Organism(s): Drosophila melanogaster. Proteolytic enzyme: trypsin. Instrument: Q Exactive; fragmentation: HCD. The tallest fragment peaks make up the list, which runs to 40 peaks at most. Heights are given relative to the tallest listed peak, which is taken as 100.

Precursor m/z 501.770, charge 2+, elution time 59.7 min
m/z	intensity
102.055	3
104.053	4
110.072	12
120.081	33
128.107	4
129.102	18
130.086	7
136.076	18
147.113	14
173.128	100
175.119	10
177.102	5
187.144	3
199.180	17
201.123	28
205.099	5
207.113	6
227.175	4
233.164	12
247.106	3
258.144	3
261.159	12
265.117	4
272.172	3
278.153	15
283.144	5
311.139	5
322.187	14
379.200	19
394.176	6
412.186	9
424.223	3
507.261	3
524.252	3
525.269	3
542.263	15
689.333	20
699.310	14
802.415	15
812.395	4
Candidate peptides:
  SLIFYTMK [confident, 99%]
Mods: none | Monoisotopic mass: 1001.5256 Da | Bonds covered: 6 of 7 | From protein: ATP synthase subunit gamma, mitochondrial (ATPsyngamma, O01666) | Taxon: Drosophila melanogaster | Order not fixed by the main ion series: S1-L2
Marked peaks:
104.053: Imm-M
120.081: Imm-F
129.102: y1-H2O
130.086: y1-NH3
136.076: Imm-Y
147.113: y1
173.128: a2
199.180: int(LI-CO)
201.123: b2
227.175: int(LI)
233.164: int(IF-CO)
247.106: int(YT-H2O)
261.159: int(IF)
265.117: int(YT)
278.153: y2
283.144: int(FY-CO)
311.139: int(FY)
379.200: y3
394.176: int(FYT-H2O)
412.186: int(FYT)
424.223: int(IFY)
524.252: y4-H2O
525.269: int(IFYT)
542.263: y4
689.333: y5
802.415: y6